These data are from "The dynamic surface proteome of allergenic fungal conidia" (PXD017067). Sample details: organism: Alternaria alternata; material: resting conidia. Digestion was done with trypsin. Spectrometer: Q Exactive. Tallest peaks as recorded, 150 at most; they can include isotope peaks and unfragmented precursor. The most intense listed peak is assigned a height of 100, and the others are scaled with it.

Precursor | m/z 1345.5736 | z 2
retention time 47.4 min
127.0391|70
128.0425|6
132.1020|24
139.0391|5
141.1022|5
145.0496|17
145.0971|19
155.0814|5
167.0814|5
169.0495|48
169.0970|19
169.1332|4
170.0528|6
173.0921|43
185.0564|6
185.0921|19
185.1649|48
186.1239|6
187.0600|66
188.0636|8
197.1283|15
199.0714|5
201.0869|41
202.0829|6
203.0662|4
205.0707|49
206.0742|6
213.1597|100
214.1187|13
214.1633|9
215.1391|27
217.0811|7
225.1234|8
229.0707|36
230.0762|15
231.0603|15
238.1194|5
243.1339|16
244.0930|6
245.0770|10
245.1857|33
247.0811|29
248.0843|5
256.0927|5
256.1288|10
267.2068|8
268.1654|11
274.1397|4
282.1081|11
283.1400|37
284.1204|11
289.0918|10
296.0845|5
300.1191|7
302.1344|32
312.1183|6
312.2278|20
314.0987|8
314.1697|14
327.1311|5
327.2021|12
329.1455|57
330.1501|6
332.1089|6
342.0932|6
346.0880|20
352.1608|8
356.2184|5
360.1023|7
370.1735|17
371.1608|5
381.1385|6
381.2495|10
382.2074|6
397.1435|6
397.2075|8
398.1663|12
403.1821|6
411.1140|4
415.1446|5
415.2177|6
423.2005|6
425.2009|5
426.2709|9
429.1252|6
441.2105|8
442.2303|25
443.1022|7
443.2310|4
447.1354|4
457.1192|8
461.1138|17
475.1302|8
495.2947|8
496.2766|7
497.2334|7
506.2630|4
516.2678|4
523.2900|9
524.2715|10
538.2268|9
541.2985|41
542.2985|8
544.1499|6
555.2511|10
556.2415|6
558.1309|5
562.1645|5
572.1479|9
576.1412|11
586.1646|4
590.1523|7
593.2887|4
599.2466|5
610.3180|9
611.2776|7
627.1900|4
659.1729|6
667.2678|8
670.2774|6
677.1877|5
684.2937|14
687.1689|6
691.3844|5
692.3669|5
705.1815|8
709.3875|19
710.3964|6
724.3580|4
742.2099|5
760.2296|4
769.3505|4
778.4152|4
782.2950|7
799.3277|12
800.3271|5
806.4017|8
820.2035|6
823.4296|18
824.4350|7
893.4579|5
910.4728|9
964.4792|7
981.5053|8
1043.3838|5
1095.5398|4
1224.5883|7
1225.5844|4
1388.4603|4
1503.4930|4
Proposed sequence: VLVNDPANSANEDEDDDDDTTAELL
Reliability: probable
Not ruled out: -
Mods: none; Precursor error: -1.3 ppm; Share of listed intensity explained: 41%; Bonds covered: 11 of 24; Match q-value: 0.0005; Measured neutral mass: 2689.133 Da; Termini: one end was not made by the enzyme
Interpreted peaks:
y1 132.1020
y2 245.1857
b2 213.1597
b3 312.2278
b4 426.2709
b5 541.2985
b7 709.3875
b8 823.4296
b10 981.5053
b11 1095.5398
b12 1224.5883
y3-H2O 356.2184
b5-H2O 523.2900
b5-NH3 524.2715
b7-NH3 692.3669
b8-NH3 806.4017
b10-NH3 964.4792
a2 185.1649
internal TTA-H2O 256.1288
internal TTA 274.1397
internal PAN 283.1400
internal TAE 302.1344
internal DDT-H2O 314.0987
internal AEL 314.1697
internal NDP 327.1311
internal LVN 327.2021
internal VND 329.1455
internal DDT 332.1089
internal DED-H2O 342.0932
internal DDD 346.0880
internal DED 360.1023
internal PANS 370.1735
internal NDPA 398.1663
internal TTAE 403.1821
internal TAEL 415.2177
internal PANSA 441.2105
internal LVND 442.2303
internal DDDT 447.1354
internal DDDD 461.1138
internal DEDD 475.1302
internal PANSAN 555.2511
b2 isotope 214.1633
internal VND isotope 330.1501
internal LVND isotope 443.2310
b5 isotope 542.2985
b7 isotope 710.3964
b8 isotope 824.4350
b12 isotope 1225.5844